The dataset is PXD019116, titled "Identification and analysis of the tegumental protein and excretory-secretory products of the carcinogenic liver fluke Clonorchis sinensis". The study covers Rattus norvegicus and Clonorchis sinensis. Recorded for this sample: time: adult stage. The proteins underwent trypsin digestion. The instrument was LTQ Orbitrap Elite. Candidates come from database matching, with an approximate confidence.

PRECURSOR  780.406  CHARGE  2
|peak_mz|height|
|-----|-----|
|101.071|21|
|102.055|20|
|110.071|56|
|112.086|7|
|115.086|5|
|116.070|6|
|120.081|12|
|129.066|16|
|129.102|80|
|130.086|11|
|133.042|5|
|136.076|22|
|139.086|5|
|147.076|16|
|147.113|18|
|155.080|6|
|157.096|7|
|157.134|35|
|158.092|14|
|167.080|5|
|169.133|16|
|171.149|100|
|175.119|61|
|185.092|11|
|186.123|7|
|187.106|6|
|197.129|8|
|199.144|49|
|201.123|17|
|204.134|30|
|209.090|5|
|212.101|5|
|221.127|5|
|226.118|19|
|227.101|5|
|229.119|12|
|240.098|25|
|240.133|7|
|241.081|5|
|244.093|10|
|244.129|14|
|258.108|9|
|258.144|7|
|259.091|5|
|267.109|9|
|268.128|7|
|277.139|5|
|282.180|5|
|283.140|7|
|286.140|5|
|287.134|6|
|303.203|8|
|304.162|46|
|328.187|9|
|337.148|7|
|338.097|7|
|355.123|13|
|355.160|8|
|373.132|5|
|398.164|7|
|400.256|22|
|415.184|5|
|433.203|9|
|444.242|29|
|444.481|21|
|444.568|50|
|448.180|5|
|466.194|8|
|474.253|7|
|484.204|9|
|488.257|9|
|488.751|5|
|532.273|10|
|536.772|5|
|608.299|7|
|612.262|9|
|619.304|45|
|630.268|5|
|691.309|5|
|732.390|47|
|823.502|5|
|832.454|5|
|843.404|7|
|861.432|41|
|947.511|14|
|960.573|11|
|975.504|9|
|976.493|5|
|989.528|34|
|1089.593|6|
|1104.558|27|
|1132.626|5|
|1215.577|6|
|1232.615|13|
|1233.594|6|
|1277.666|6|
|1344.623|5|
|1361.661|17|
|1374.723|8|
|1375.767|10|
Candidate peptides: {"VVEQDKELSVEER": "99%"}
Mods: none | Molecular formula: C65H110N18O26 | Calculated mass: 1558.7839 Da | Bonds covered: 11 of 12 | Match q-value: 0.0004
Matched peaks: 101.07 is Imm-Q, 102.06 is Imm-E, 112.09 is Imm-R-NH3, 158.09 is y1-NH3, 171.15 is a2, 175.12 is y1, 199.14 is b2, 287.13 is y2-NH3, 304.16 is y2, 328.19 is b3, 433.20 is y3, 532.27 is y4, 608.30 is y10-NH3 2+, 619.30 is y5, 732.39 is y6, 861.43 is y7, 989.53 is y8, 1104.56 is y9, 1215.58 is y10-NH3, 1232.62 is y10, 1344.62 is y11-NH3, 1361.66 is y11